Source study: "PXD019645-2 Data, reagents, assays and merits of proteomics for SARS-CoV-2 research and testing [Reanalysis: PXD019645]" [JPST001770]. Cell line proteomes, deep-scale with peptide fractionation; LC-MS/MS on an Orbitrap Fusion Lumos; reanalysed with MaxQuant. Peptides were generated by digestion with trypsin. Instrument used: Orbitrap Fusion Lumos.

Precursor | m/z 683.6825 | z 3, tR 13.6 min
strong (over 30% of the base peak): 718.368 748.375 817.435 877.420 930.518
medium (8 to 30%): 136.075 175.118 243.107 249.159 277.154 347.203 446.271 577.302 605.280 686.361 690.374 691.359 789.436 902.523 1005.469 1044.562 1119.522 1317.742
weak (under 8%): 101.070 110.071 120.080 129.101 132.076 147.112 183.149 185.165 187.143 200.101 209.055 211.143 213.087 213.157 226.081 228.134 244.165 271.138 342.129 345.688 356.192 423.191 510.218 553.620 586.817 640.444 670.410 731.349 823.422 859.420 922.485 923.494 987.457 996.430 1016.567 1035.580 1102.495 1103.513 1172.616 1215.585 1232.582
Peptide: DRFWLVINQEGNMVTAR (confidence 0.99)
Modifications: none | Elemental formula: C90H141N27O26S | Precursor mass error: -0.2 ppm | Matched intensity: 73% | Cleavages seen: 12 of 16 | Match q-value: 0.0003
Assignments:
  175.118 y1+
  347.203 y3+
  446.271 y4+
  577.302 y5+
  691.359 y6+
  748.375 y7+
  877.420 y8+
  1005.469 y9+
  1119.522 y10+
  1232.582 y11+
  605.280 b4+
  718.368 b5+
  817.435 b6+
  930.518 b7+
  1044.562 b8+
  1172.616 b9+
  586.817 b9++
  731.349 y7-NH3+
  859.420 y8-H2O+
  987.457 y9-H2O+
  1102.495 y10-NH3+
  1215.585 y11-NH3+
  690.374 a5+
  789.436 a6+
  902.523 a7+
  1016.567 a8+
  185.165 int(LV-CO)
  213.157 int(LV)
  228.134 int(IN)
  243.107 int(NQ)
  356.192 int(INQ)
  101.070 immonium Q
  120.080 immonium F